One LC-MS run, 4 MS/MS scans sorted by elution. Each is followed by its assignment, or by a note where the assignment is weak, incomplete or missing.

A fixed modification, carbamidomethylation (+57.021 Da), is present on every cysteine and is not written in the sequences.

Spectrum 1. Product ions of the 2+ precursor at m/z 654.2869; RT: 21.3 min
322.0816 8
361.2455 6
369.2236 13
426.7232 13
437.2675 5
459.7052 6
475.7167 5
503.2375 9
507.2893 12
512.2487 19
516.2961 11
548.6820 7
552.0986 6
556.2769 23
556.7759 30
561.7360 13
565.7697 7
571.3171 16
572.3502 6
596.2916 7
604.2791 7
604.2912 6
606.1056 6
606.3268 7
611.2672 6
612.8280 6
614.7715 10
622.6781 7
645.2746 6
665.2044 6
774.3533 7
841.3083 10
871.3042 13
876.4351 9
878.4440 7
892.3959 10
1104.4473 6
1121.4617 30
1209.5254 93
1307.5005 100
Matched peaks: no ion series assigned
Proposed peptides: unknown
Precursor neutral mass: 1306.559 Da

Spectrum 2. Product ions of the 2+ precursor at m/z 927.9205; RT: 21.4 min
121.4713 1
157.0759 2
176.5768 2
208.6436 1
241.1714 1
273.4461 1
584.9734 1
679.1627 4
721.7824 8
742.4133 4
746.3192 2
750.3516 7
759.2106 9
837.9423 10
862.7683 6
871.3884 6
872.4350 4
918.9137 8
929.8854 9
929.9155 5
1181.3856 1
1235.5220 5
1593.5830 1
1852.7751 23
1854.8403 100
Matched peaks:
1235.52: b11
918.91: prec-H2O^2+
1854.84: prec
Proposed peptides: {"GIPHSQTFSS(+79.97)IRECR": "20%", "GIPHSQTFS(+79.97)SIRECR": "20%", "GIPHSQT(+79.97)FSSIRECR": "5%"}
Positional isomers that this scan does not fully resolve.
Precursor neutral mass: 1853.826 Da

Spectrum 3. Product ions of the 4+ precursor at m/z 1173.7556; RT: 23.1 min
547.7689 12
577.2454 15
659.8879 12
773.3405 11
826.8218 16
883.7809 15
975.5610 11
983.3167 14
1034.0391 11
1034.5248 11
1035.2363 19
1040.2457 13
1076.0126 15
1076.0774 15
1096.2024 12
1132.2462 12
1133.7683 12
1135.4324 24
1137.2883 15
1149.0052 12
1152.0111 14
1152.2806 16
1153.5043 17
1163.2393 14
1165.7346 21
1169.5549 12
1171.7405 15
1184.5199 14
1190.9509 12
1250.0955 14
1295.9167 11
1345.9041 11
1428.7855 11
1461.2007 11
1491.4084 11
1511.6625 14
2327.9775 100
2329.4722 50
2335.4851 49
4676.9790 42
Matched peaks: no ion series assigned
Proposed peptides: unknown
Precursor neutral mass: 4690.993 Da

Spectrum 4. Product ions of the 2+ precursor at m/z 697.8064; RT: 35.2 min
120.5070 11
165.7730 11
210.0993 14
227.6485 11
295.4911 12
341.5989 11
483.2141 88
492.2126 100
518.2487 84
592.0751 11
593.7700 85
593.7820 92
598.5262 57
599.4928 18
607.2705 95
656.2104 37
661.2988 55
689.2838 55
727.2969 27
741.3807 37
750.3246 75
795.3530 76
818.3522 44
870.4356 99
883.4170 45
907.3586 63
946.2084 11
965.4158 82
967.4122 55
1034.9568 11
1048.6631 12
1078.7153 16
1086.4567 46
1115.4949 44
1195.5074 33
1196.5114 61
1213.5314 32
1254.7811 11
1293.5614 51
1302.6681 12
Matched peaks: no ion series assigned
Proposed peptides: unassigned
Precursor neutral mass: 1393.598 Da

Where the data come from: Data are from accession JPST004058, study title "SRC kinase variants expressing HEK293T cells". Biological source: Homo sapiens. Sample conditions: strain: HEK293T; material: cell lysate; extract: TiO2 phosphopeptide enrichment. For digestion, trypsin was used.